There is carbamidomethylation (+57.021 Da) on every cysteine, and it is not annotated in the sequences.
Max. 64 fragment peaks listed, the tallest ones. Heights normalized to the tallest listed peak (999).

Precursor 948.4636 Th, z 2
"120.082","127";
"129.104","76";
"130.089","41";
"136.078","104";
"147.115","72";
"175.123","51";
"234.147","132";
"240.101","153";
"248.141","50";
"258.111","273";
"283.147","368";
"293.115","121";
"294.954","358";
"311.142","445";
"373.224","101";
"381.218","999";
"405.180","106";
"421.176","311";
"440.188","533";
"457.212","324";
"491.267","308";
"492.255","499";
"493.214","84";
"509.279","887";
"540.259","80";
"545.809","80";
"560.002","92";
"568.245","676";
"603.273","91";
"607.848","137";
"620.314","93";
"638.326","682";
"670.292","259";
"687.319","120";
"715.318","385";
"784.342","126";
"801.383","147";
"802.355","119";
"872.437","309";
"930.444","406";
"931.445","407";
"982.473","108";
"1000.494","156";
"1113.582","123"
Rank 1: [Acetyl]-DKENYKKFYEQFSK (0.90)
Modified residues: acetylation on the N-terminus
Formula: C88H126N20O27
Precursor error: +1.3 ppm
Bonds covered: 6 of 13
Protein's organism: Homo sapiens
Observed mass: 1894.913 Da
Order taken from the database: D1-F8
Peak identities:
120.08  Imm-F
129.10  y1-H2O
130.09  y1-NH3
136.08  Imm-Y
147.12  y1
234.15  y2
240.10  internal-EQ-H2O
258.11  internal-EQ
283.15  internal-FY-CO
293.12  internal-YE
311.14  internal-FY
381.22  y3
405.18  internal-EQF
421.18  internal-YEQ
440.19  internal-FYE
491.27  y4-H2O
492.26  y4-NH3
509.28  y4
568.25  internal-FYEQ
620.31  y5-H2O
638.33  y5
801.38  y6
930.44  y7-H2O
931.45  b7-NH3

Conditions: The sample is from Homo sapiens. Frag. method: HCD.